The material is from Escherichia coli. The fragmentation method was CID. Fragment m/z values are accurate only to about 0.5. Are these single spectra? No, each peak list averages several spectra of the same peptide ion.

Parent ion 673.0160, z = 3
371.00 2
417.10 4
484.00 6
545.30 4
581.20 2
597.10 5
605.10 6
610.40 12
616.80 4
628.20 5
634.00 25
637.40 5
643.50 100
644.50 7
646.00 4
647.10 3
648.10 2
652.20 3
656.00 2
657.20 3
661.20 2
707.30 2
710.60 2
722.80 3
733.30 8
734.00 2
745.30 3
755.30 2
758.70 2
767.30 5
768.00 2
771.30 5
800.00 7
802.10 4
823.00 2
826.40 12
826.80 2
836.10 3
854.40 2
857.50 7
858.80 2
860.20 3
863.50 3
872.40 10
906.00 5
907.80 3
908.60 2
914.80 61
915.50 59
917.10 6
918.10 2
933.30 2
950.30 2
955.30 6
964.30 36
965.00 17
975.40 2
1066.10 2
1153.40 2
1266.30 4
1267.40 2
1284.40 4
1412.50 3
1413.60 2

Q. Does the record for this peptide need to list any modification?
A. No modification to report.

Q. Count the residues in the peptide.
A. It has 20 residues.

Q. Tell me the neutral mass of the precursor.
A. That works out to 2016.026 Da: (m/z − 1.00728) × 3.

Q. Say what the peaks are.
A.
605.10 y6+
733.30 y7+ +K
710.60 y14++
767.30 y15++ +I
371.00 b4+
484.00 b5+ +I
597.10 b6+ +I
755.30 b8+ +AS
854.40 b9+ +V
955.30 b10+ +T
1284.40 b13+ +ESL
1412.50 b14+ +K
771.30 b15++ +E
800.00 b16++ +G
857.50 b17++ +D
914.80 b18++ +D
964.30 b19++ +V
634.00 b13-H2O++
826.40 a9+
1413.60 b14+ 13C

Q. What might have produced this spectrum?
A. ALDAIIASVTESLKEGDDVA (prob. 0.99)

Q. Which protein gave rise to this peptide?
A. DNA-binding protein HU-beta (hupB, P0ACF4), residues 24 to 43.